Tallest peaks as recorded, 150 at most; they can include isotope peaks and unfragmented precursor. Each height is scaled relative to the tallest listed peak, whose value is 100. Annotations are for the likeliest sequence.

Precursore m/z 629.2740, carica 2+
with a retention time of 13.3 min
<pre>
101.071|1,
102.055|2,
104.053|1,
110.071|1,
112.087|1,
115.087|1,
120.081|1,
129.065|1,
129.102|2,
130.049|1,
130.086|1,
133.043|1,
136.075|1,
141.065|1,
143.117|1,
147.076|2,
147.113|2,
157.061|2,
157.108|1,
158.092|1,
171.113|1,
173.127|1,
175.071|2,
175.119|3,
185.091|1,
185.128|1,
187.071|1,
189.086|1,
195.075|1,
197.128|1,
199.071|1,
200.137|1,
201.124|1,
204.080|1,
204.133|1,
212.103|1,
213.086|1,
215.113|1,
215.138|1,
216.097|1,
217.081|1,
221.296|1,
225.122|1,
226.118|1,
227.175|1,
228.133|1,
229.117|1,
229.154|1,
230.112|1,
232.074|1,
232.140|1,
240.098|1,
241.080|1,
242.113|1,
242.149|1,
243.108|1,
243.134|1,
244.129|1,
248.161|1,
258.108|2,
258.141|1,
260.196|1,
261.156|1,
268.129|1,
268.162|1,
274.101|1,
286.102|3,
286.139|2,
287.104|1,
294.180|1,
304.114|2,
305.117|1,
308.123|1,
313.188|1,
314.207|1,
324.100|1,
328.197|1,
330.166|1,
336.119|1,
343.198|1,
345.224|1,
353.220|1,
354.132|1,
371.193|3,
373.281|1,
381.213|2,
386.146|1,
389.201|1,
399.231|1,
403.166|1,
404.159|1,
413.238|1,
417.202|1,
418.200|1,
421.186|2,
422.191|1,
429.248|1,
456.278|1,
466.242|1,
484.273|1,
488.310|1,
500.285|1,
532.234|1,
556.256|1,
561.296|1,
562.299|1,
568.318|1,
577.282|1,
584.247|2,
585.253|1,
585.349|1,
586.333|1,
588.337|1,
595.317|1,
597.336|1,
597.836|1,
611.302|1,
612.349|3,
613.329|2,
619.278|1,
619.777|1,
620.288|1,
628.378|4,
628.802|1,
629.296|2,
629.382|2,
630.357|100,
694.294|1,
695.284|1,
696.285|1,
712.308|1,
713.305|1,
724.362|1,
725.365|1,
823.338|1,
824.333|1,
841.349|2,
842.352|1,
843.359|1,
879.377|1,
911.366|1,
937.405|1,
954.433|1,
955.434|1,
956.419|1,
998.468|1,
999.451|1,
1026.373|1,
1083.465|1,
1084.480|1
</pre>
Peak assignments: 101.071 imm(Q); 102.055 imm(E); 129.102 y1-H2O; 130.086 y1-NH3; 133.043 imm(C(cam)); 136.075 imm(Y); 147.076 a2; 147.113 y1; 157.061 b2-H2O; 175.071 b2; 244.129 y2-NH3; 261.156 y2; 286.102 b3-H2O; 287.104 b3-H2O iso1; 304.114 b3; 305.117 b3 iso1; 330.166 internal SEL; 371.193 internal LEQ; 389.201 a4; 404.159 y3-NH3; 417.202 b4; 421.186 y3; 422.191 y3 iso1; 584.247 y4; 585.253 y4 iso1; 695.284 y5-NH3; 696.285 y5-NH3 iso1; 712.308 y5; 713.305 y5 iso1; 823.338 y6-H2O; 841.349 y6; 842.352 y6 iso1; 843.359 y6 iso2; 937.405 y7-NH3; 954.433 y7; 955.434 y7 iso1
Possible identities:
#1 SSELEQYC[Carbamidomethyl]NK	99%
Calculated monoisotopic mass: 1256.5343 Da; Mass error: -0.7 ppm; Backbone bonds with an ion: 8 of 9; Measured neutral mass: 1256.533 Da; Cleavage: one end was not made by the enzyme; Order not shown by the fragments: none

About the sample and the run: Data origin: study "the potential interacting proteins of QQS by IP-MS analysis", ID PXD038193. The sample derives from Arabidopsis thaliana. Cleavage enzyme: trypsin. Data were collected with HCD fragmentation on LTQ.